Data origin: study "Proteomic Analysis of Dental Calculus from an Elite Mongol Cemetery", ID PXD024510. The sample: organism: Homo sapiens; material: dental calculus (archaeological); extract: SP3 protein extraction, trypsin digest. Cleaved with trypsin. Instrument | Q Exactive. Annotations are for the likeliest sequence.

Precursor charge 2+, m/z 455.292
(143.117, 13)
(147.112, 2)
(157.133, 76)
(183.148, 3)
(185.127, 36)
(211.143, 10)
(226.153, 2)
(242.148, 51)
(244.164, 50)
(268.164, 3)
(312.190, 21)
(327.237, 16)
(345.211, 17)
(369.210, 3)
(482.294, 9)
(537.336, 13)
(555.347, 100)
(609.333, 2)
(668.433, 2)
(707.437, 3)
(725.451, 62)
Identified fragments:
147.112  y1
244.164  y2
345.211  y3
555.347  y5
668.433  y6
725.451  y7
185.127  b2
242.148  b3
226.153  y2-H2O
537.336  y5-H2O
707.437  y7-H2O
157.133  a2
183.148  internal IP-CO
211.143  internal IP
268.164  internal GIP
312.190  internal PLT
Top hit: ALGIPLTPK
Confidence in the match: 0.99
Modified residues: none
Elemental formula: C43H76N10O11
Monoisotopic mass: 908.5695 Da
Bonds covered: 6 of 8
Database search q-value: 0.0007
Observed mass: 908.569 Da
Order not shown by the fragments: A1-L2, P5-L6